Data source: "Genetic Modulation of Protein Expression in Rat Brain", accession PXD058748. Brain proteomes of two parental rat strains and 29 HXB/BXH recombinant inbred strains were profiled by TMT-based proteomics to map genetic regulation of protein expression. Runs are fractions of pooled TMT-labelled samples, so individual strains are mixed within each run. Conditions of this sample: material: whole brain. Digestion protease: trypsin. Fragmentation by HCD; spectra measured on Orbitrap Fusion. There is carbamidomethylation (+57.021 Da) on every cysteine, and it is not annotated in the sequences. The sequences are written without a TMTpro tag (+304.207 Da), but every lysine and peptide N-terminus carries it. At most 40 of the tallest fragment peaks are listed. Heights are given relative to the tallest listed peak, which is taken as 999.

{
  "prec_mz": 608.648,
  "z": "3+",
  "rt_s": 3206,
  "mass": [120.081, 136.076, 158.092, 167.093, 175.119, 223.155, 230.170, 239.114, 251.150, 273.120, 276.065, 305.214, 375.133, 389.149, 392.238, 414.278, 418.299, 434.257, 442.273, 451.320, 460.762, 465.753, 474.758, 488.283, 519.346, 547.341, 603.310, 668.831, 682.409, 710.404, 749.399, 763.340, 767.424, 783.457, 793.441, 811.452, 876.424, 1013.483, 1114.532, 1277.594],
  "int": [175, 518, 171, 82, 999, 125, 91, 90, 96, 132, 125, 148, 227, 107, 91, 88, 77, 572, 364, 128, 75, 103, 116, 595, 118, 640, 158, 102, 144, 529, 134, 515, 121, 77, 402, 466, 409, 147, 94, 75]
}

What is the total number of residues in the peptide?
It has 12 residues.

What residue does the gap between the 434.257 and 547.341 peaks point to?
The two peaks differ by 113.084; this matches leucine or isoleucine (L/I), residue mass 113.084.

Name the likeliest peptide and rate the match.
ELYTHLCDVVDR - 99%

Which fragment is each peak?
Imm-Y at 136.08; y1-NH3 at 158.09; y1 at 175.12; int. HL-CO at 223.16; int. TH at 239.11; int. HL at 251.15; y2-NH3 at 273.12; int. CD at 276.07; intact tag at 305.21; int. CDV at 375.13; int. LCD at 389.15; b1 at 434.26; b5-H2O++ at 465.75; b5++ at 474.76; y4 at 488.28; a2 at 519.35; b2 at 547.34; y5 at 603.31; b8++ at 668.83; a3 at 682.41; b3 at 710.40; y6 at 763.34; a4 at 783.46; b4-H2O at 793.44; b4 at 811.45; y7 at 876.42; y8 at 1013.48; y9 at 1114.53; y10 at 1277.59

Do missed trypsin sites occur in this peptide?
No missed sites.

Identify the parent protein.
Zinc finger ZZ-type and EF-hand domain containing 1 (Zzef1, D3ZG78), residues 829 to 840; number of other genes with the same peptide: 1.

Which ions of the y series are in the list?
y1, y4, y5, y6, y7, y8, y9 and y10.

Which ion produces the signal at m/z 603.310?
It is y5 at m/z 603.310: the last 5 residues (DVVDR), charge 1+.